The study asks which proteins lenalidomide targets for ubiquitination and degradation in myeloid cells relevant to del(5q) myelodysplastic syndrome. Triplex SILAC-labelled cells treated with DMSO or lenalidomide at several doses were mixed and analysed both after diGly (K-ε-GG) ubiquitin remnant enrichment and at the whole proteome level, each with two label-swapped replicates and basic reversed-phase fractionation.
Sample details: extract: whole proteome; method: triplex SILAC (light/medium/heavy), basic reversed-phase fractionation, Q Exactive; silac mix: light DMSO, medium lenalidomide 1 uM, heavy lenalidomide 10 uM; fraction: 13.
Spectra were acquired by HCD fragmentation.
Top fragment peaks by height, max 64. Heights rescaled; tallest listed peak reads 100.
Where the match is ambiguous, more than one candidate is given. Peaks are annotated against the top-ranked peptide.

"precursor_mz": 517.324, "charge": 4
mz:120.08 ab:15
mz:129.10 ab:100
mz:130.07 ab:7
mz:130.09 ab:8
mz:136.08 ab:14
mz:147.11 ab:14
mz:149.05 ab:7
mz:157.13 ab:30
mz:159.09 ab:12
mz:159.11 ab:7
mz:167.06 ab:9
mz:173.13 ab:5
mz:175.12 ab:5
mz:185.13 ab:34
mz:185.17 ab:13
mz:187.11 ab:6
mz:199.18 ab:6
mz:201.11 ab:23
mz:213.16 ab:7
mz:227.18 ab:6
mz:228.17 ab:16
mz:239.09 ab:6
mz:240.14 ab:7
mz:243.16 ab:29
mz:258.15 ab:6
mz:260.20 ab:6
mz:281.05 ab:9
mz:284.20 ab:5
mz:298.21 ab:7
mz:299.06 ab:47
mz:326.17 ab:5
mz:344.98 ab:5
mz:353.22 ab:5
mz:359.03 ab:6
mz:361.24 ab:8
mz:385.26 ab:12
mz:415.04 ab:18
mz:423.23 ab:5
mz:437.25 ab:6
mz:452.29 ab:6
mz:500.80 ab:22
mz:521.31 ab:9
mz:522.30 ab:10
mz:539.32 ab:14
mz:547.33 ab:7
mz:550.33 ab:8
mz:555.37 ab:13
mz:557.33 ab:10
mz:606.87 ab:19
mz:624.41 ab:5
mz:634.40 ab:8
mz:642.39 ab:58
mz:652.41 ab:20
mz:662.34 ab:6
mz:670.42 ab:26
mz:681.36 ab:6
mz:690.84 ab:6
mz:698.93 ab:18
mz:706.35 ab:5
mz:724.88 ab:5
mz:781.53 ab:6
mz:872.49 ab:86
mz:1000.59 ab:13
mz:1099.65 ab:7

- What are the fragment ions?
  - y1 +K, 147.11
- y2 +L, 260.20
- y3 +T, 361.24
- y4 +W, 547.33
- y7 +PEV, 872.49
- y8 +K, 1000.59
- y8++, 500.80
- y9 +V, 1099.65
- y9++, 550.33
- y10++ +L, 606.87
- y11++ +A, 642.39
- y12++ +L, 698.93
- b2 +EK, 258.15
- b5 +VLS, 557.33
- b6 +L, 670.42
- y1-H2O, 129.10
- y1-NH3, 130.09
- b2-H2O, 240.14
- b4-H2O, 452.29
- b5-H2O, 539.32
- b6-H2O, 652.41
- LA-CO internal, 157.13
- LA internal, 185.13
- VL-CO internal, 185.17
- LL-CO internal, 199.18
- VL internal, 213.16
- LL internal, 227.18
- KV internal, 228.17
- ALV internal, 284.20
- LLA internal, 298.21
- PEV internal, 326.17
- imm(W), 159.09

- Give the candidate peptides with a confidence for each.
  EKVLSLLALVKPEVWTLK (prob. 99%)

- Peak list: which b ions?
  b2, b5 and b6.

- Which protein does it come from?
  Proteasome activator complex subunit 2 (PSME2, Q9UL46), residues 98 to 115.

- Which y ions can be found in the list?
  y1, y2, y3, y4, y7, y8, y9, y10, y11 and y12.